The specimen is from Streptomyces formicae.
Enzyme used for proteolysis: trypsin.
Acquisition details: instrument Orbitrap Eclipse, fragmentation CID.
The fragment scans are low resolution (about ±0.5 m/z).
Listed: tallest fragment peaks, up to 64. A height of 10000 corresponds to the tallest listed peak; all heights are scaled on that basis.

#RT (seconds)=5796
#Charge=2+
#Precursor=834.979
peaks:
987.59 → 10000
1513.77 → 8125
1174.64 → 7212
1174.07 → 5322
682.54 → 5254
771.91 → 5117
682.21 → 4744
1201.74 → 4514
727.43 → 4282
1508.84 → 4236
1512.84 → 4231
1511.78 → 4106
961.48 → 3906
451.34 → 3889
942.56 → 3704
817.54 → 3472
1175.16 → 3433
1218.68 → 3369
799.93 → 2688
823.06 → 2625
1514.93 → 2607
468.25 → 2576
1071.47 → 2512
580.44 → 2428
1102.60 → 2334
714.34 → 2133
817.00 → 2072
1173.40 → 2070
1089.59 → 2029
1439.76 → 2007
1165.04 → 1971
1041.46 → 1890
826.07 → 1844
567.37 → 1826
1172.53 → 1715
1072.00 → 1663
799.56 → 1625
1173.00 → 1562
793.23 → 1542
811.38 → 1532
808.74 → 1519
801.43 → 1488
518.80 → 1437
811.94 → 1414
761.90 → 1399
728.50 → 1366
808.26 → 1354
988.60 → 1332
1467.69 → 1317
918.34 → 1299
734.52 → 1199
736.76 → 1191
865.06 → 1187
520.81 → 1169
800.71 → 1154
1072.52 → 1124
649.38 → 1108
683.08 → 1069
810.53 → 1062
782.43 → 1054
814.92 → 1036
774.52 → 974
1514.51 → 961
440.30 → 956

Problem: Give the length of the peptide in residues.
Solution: Length: 8 residues.

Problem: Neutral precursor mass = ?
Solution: It comes to 1667.943 Da, via (m/z − 1.00728) × 2.

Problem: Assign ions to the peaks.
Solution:
451.34,y1
580.44,y2
727.43,y3
987.59,y5
1102.60,y6
1201.74,y7
468.25,b1
567.37,b2
682.54,b3
942.56,b5
1089.59,b6
1218.68,b7
811.38,b4-H2O
440.30,a1
801.43,a4
826.07,precursor-H2O²⁺
728.50,y3+i
988.60,y5+i

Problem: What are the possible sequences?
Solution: (tmtpro)-YVDFLFEK(tmtpro)
Conf.: almost certain, 99%

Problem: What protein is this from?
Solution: Metal-dependent hydrolase (KY5_3994, A0A291QBK6), residues 112 to 119.

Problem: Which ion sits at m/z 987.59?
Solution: The peak at m/z 987.59 belongs to y5, i.e. the last 5 residues (FLFEK), charge 1+.

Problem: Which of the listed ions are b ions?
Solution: b1, b2, b3, b5, b6 and b7.